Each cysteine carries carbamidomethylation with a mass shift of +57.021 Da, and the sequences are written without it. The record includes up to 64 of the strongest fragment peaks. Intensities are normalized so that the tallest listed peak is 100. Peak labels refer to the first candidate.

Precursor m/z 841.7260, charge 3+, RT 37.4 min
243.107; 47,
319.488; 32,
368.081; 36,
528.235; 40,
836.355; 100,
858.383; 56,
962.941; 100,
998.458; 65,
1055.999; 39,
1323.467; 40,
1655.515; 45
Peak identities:
y8 836.355
y20++ 962.941
y21++ +A 998.458
b5 528.235
NQ internal 243.107
Assignment: AVNQDAPIYKGNGGGSSAGSEEAESK
Conf.: toss-up, 60%

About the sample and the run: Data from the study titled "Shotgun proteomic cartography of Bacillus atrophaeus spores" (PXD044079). The sample material stems from Bacillus atrophaeus ATCC 9372. Conditions of this sample: strain: ATCC 9372; material: spores; extract: SDS-PAGE single band, trypsin digest. Proteins were digested with trypsin. Instrument for these spectra: Q Exactive HF.